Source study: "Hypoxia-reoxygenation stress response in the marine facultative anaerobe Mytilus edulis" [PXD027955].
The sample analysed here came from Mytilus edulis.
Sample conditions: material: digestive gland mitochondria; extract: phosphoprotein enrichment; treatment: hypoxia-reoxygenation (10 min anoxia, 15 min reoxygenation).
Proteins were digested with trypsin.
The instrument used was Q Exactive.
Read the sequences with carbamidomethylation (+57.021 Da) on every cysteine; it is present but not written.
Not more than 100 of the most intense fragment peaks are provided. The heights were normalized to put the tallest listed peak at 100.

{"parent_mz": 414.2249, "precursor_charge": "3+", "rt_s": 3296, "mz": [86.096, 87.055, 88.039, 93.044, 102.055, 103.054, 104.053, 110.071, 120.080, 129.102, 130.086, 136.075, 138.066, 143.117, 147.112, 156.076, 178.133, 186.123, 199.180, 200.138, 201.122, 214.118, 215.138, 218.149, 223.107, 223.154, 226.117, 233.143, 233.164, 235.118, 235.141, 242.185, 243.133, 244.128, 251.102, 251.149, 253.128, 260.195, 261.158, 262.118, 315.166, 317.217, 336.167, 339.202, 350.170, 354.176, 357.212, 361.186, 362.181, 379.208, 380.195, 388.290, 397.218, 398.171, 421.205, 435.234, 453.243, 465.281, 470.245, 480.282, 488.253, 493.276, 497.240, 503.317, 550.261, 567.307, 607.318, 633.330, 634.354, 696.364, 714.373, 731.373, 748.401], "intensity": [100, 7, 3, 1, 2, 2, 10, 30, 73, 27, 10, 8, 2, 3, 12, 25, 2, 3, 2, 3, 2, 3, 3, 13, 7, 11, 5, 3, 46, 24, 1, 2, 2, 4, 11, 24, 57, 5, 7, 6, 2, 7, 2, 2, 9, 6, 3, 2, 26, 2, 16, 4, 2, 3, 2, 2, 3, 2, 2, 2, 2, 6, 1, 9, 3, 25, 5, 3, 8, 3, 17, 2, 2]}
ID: HLEINMDKLK
Posterior probability: 90%
Mods: none
Precursor error: -9.4 ppm
Matched intensity: 44%
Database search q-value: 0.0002
Peak labels:
86.096 → immonium L/I
87.055 → immonium N
88.039 → immonium D
102.055 → immonium E
104.053 → immonium M
110.071 → immonium H
129.102 → y(1)-H2O
130.086 → y(1)-NH3
147.112 → y(1)
223.154 → a(2)
242.185 → y(2)-H2O
251.149 → b(2)
260.195 → y(2)
357.212 → int. DKL
362.181 → b(3)-H2O
380.195 → b(3)
388.290 → y(3)
465.281 → a(4)
488.253 → int. MDKL
493.276 → b(4)
503.317 → y(4)
607.318 → b(5)
634.354 → y(5)
731.373 → y(6)-NH3
748.401 → y(6)